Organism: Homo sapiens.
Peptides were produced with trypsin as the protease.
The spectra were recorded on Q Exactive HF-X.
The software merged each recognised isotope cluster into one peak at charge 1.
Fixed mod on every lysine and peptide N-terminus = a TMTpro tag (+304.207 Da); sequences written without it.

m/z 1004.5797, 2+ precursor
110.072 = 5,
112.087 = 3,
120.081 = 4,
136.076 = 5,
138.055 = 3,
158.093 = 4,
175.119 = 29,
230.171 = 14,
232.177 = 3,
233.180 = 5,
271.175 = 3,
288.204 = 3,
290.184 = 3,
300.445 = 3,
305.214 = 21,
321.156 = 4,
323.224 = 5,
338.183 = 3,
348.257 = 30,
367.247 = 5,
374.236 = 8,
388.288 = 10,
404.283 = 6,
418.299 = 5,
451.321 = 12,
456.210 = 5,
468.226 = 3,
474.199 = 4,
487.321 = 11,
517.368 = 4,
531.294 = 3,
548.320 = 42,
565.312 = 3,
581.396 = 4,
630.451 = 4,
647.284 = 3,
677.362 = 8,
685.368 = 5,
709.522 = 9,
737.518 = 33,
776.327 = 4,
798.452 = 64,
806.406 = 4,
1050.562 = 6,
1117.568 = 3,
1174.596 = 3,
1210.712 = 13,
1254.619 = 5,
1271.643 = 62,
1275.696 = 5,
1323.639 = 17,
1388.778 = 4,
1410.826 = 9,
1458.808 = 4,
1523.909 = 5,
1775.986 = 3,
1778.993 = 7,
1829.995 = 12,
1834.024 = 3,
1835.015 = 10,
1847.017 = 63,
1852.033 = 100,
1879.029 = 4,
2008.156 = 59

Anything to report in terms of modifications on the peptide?
No, none.

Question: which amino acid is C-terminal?
Arginine, symbol R.

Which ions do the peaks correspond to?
[(112.087, "R-NH3 immonium"), (120.081, "F immonium"), (136.076, "Y immonium"), (158.093, "y1-NH3"), (175.119, "y1"), (305.214, "intact tag"), (321.156, "y2-NH3"), (338.183, "y2"), (468.226, "y3-NH3"), (474.199, "int. PGGFD"), (685.368, "y5"), (709.522, "a1"), (737.518, "b1"), (798.452, "y6"), (1117.568, "y9"), (1174.596, "y10"), (1210.712, "b6"), (1254.619, "y11-NH3"), (1271.643, "y11"), (1410.826, "b8"), (1523.909, "b9"), (2008.156, "parent")]

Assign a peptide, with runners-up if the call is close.
KPGGFDISLFYR
Probability correct: 0.99

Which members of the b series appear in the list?
b1, b6, b8 and b9.

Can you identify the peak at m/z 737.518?
The identity of the m/z 737.518 peak is b1: the first residue (K), charge 1+.

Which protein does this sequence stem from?
X-ray repair cross-complementing protein 6 (XRCC6, P12956), residues 207 to 218.

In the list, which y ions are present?
y1, y2, y5, y6, y9, y10 and y11.